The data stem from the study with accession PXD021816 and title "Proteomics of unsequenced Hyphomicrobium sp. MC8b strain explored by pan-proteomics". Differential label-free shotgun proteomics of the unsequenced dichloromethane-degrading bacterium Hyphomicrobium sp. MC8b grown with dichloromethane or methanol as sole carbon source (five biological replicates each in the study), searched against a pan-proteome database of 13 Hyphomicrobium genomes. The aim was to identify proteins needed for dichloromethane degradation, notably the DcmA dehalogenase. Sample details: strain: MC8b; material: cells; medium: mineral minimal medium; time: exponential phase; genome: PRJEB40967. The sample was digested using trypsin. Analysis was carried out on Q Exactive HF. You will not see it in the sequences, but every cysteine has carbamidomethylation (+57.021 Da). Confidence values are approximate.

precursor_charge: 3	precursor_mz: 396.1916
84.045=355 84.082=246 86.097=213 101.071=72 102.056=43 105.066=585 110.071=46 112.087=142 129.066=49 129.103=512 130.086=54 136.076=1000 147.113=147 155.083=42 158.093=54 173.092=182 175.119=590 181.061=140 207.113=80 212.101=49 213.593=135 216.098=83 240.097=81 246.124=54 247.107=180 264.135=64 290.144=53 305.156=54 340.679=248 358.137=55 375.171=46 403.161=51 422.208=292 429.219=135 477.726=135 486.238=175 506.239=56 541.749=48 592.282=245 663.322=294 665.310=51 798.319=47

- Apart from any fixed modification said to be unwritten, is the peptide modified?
  None to report.

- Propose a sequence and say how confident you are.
  SQQYAYRDR 99%

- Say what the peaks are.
  imm(Q-NH3) at 84.045, imm(Q) at 101.071, imm(R-NH3) at 112.087, imm(Y) at 136.076, y1-NH3 at 158.093, y1 at 175.119, b2 at 216.098, y2 at 290.144, y4²⁺ at 305.156, y5²⁺ at 340.679, y6²⁺ at 422.208, y3-NH3 at 429.219, y7-NH3²⁺ at 477.726, y7²⁺ at 486.238, int(AYRD) at 506.239, y8-NH3²⁺ at 541.749, y4-NH3 at 592.282, y5-NH3 at 663.322